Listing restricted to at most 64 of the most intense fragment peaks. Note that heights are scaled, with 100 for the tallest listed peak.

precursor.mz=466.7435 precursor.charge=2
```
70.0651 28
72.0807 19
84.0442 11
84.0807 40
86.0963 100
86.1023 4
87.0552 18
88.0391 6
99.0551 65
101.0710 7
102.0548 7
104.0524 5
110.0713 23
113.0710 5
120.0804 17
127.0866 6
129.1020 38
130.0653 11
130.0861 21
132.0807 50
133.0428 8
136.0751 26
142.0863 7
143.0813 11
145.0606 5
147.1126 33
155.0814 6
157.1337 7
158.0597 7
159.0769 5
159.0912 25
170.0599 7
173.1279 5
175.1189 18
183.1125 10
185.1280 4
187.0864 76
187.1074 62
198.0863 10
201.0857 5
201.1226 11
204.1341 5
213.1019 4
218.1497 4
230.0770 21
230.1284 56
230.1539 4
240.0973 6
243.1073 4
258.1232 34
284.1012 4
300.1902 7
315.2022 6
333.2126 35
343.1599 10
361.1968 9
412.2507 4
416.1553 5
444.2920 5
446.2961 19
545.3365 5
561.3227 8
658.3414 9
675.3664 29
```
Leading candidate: AWNDIK[Carboxymethyl]K, likely, 75%
Measured neutral mass: 931.472 Da
Interpreted peaks:
```
70.0651 28 [?]
72.0807 19 [?]
84.0442 11 [?]
84.0807 40 [K-NH3 immonium]
86.0963 100 [L/I immonium]
86.1023 4 [?]
87.0552 18 [N immonium]
88.0391 6 [D immonium]
99.0551 65 [?]
101.0710 7 [?]
102.0548 7 [?]
104.0524 5 [?]
110.0713 23 [?]
113.0710 5 [?]
120.0804 17 [?]
127.0866 6 [?]
129.1020 38 [y1-H2O]
130.0653 11 [?]
130.0861 21 [y1-NH3]
132.0807 50 [?]
133.0428 8 [?]
136.0751 26 [?]
142.0863 7 [?]
143.0813 11 [?]
145.0606 5 [?]
147.1126 33 [y1]
155.0814 6 [?]
157.1337 7 [?]
158.0597 7 [?]
159.0769 5 [?]
159.0912 25 [W immonium]
170.0599 7 [?]
173.1279 5 [?]
175.1189 18 [?]
183.1125 10 [?]
185.1280 4 [?]
187.0864 76 [?]
187.1074 62 [?]
198.0863 10 [?]
201.0857 5 [?]
201.1226 11 [?]
204.1341 5 [?]
213.1019 4 [?]
218.1497 4 [?]
230.0770 21 [?]
230.1284 56 [a2]
230.1539 4 [?]
240.0973 6 [?]
243.1073 4 [?]
258.1232 34 [b2]
284.1012 4 [?]
300.1902 7 [?]
315.2022 6 [y2-H2O]
333.2126 35 [y2]
343.1599 10 [internal NDI]
361.1968 9 [?]
412.2507 4 [?]
416.1553 5 [internal WND]
444.2920 5 [?]
446.2961 19 [y3]
545.3365 5 [?]
561.3227 8 [y4]
658.3414 9 [y5-NH3]
675.3664 29 [y5]
```

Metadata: The study covers Caenorhabditis elegans and Homo sapiens. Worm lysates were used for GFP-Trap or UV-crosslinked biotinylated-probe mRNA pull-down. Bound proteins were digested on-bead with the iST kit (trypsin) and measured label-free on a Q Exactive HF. Peptides were produced with trypsin as the protease. Fragmentation: HCD; instrument: Q Exactive HF.